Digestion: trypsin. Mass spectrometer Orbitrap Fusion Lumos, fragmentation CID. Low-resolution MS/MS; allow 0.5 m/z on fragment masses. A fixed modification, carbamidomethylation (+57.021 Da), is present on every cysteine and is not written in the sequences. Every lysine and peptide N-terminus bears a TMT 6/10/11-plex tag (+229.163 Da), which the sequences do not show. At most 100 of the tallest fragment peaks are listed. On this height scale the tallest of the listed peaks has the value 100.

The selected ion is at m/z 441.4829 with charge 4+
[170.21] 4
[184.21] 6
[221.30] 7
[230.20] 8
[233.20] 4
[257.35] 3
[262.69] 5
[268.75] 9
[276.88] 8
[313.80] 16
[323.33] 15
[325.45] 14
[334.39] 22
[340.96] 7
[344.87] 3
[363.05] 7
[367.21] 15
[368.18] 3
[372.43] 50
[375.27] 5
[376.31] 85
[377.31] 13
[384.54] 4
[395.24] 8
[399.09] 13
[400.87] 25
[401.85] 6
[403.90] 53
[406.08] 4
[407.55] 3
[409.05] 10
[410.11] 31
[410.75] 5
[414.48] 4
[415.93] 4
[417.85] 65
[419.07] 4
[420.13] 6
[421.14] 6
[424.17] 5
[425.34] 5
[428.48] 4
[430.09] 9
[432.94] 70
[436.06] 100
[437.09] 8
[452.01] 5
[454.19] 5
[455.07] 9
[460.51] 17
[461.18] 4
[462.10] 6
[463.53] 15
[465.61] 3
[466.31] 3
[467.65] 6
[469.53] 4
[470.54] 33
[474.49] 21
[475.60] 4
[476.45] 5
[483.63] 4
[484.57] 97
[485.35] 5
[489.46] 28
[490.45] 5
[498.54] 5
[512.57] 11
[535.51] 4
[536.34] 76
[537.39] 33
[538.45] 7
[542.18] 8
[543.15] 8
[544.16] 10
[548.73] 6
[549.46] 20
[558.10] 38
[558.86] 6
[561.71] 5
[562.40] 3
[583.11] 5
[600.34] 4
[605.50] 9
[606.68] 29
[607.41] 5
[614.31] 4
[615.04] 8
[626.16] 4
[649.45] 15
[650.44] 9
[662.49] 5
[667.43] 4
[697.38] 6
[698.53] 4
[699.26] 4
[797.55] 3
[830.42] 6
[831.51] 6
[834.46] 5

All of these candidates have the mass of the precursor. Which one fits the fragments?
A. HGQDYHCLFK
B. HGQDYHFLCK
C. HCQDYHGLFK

Candidate B. Count the b and y ions that match: 19 for A, 26 for B and 11 for C.

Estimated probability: 99%
Labelled peaks: y(1) +K 376.31 | y(2) +C 536.34 | y(2) 2+ 268.75 | y(3) +L 649.45 | y(7) 2+ 606.68 | b(1) +H 367.21 | b(4) +GQD 667.43 | b(4) 2+ 334.39 | b(5) +Y 830.42 | b(6) 2+ +H 484.57 | b(6) 3+ 323.33 | b(7) 2+ +F 558.10 | b(7) 3+ 372.43 | b(8) 3+ +L 410.11 | b(9) 3+ +C 463.53 | b(8)-H2O 2+ 605.50 | y(3) 2+ or b(4)-H2O 2+ 325.45 | b(1) isotope 368.18 | y(1) isotope 377.31 | y(2) isotope 537.39